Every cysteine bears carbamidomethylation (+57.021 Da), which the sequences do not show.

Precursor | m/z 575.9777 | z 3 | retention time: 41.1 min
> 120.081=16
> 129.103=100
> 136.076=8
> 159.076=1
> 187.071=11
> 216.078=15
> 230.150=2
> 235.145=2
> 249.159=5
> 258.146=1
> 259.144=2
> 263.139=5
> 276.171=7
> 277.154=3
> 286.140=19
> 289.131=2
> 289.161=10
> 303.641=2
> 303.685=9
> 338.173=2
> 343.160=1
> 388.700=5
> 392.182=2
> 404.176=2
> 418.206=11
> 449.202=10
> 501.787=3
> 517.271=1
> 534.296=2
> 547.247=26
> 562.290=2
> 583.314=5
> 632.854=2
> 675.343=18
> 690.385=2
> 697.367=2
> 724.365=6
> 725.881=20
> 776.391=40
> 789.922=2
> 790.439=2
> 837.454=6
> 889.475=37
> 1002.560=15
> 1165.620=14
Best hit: FKGEVYILTKEEGGR
P(correct): 99%
PTMs: none; Molecular formula: C78H124N20O24; Mass error: +0.9 ppm; Intensity explained: 69%; Cleavages seen: 12 of 14; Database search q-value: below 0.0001; From protein: Elongation factor Tu (tuf, P72483); Position in protein: 309-323; Residues the ladder does not order: G13-R15
What each peak is: 120.081: imm(F), 136.076: imm(Y), 159.076: int. GE-CO, 187.071: int. GE, 230.150: int. TK, 235.145: int. VY-CO, 249.159: int. YI-CO, 258.146: int. KE, 259.144: b2-NH3, 263.139: int. VY, 276.171: b2, 277.154: int. YI, 286.140: int. GEV, 289.161: y3, 338.173: y6(2+), 388.700: y7(2+), 392.182: int. EVY, 418.206: y4, 449.202: int. GEVY, 501.787: y9(2+), 547.247: y5, 583.314: y10(2+), 632.854: y11(2+), 675.343: y6, 697.367: y12(2+), 724.365: b6, 725.881: y13(2+), 776.391: y7, 789.922: y14(2+), 837.454: b7, 889.475: y8, 1002.560: y9, 1165.620: y10

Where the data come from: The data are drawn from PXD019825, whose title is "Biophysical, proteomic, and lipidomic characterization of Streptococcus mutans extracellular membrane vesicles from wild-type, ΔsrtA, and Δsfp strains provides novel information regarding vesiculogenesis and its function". Material from Streptococcus mutans serotype C was analysed. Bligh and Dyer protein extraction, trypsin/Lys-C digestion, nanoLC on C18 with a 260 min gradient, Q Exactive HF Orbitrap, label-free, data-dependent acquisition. Sample details: material: cytoplasmic membrane; medium: Terleckyj defined medium; genotype: wild type. Proteins were subjected to digestion with trypsin. Instrument | Q Exactive HF.